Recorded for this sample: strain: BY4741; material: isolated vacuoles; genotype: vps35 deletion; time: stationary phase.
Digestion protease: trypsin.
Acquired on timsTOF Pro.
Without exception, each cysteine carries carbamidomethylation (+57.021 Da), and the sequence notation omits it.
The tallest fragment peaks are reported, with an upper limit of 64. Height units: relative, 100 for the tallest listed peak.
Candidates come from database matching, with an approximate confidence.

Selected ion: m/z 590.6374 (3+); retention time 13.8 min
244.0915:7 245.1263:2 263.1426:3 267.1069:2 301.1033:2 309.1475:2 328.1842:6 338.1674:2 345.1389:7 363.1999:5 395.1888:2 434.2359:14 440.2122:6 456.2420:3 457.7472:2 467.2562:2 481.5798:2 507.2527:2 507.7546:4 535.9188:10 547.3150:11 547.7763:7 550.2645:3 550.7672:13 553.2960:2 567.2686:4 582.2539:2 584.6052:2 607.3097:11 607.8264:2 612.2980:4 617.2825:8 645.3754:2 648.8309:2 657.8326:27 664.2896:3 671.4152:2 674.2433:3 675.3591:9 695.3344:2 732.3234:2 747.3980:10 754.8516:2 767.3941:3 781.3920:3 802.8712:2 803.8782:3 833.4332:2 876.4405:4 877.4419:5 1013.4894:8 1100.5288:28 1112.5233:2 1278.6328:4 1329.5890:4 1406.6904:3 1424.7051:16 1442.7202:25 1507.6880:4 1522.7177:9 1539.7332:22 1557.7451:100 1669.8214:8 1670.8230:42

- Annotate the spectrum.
  363.1999 y_3 | 434.2359 y_4 | 547.3150 y_5 | 747.3980 y_7 | 876.4405 y_8 | 1013.4894 y_9 | 507.2527 y_9²⁺ | 1100.5288 y_10 | 550.7672 y_10²⁺ | 607.3097 y_11²⁺ | 657.8326 y_12²⁺ | 1442.7202 y_13 | 481.5798 y_13³⁺ | 1557.7451 y_14 | 1670.8230 y_15 | 328.1842 b_3 | 456.2420 b_4 | 547.7763 b_10²⁺ | 612.2980 b_11²⁺ | 245.1263 y_2-NH3 | 648.8309 y_12-H2O²⁺ | 1424.7051 y_13-H2O | 1539.7332 y_14-H2O | 877.4419 b_8-NH3 | 244.0915 int. DQ | 267.1069 int. HE | 345.1389 int. DQT

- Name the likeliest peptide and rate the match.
  VLDQTISHEAELATSR
Certainty: 0.99